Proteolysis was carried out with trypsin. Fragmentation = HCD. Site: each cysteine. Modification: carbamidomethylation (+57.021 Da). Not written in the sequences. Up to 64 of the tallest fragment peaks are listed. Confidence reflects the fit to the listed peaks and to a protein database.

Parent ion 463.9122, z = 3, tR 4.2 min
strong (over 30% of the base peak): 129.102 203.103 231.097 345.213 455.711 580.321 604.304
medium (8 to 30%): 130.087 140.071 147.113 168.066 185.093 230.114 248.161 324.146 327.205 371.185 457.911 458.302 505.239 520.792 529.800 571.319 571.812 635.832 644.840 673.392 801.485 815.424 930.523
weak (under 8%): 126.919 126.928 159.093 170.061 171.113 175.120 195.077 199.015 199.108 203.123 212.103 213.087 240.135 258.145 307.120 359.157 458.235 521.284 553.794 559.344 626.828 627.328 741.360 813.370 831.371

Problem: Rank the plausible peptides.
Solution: TETQEKNTLPTK (secure, 99%)

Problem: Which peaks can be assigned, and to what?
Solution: 129.102 y1-H2O; 130.087 y1-NH3; 147.113 y1; 171.113 int. PT-CO; 199.108 int. PT; 203.103 a2; 212.103 int. TQ-H2O; 213.087 b2-H2O; 230.114 int. TQ; 231.097 b2; 240.135 int. EK-H2O; 248.161 y2; 258.145 int. EK; 327.205 y3-H2O; 345.213 y3; 359.157 int. ETQ; 457.911 parent-H2O^3+; 458.235 parent-NH3^3+; 458.302 y4; 520.792 y9-H2O^2+; 521.284 y9-NH3^2+; 529.800 y9^2+; 559.344 y5; 571.319 y10-H2O^2+; 571.812 y10-NH3^2+; 580.321 y10^2+; 635.832 y11-H2O^2+; 644.840 y11^2+; 673.392 y6; 801.485 y7; 813.370 b7-H2O; 831.371 b7; 930.523 y8